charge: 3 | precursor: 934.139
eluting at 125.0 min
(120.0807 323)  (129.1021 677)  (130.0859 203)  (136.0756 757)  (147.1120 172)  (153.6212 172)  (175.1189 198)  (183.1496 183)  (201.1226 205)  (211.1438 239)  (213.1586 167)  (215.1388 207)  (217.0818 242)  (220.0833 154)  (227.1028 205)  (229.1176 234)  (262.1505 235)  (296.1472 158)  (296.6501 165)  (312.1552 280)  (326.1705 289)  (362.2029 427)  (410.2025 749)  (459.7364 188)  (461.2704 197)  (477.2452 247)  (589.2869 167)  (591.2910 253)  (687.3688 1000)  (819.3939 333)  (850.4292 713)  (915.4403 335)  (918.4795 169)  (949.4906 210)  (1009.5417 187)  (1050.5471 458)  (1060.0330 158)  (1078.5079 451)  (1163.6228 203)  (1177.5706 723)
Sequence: KIDDTNIDYVIDTMLTVYPEVSQK
Probability correct: 90%
Other possibilities: n/a
Modified residues: none | Matched intensity: 68% | Bonds covered: 11 of 23 | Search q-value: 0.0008 | Observed mass: 2799.395 Da | Order not fixed by the main ion series: K1-D8, I11-M14, P19-E20, S22-Q23
Identified fragments: y1 at 147.1120, y3 at 362.2029, y4 at 461.2704, y6 at 687.3688, y7 at 850.4292, y8 at 949.4906, y9 at 1050.5471, y10 at 1163.6228, b8 at 915.4403, b9 at 1078.5079, b10 at 1177.5706, b10++ at 589.2869, b14++ at 819.3939, y1-H2O at 129.1021, y1-NH3 at 130.0859, TV internal at 201.1226, VI internal at 213.1586, LT internal at 215.1388, DT internal at 217.0818, PE internal at 227.1028, ID internal at 229.1176, PEV internal at 326.1705, imm. Y at 136.0756

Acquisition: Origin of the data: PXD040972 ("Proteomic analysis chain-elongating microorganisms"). Conditions of this sample: organism: Clostridium kluyveri-dominated enrichment culture; material: cell pellet; medium: mineral medium. Digestion enzyme: trypsin. MS instrument: Q Exactive | fragmentation: HCD.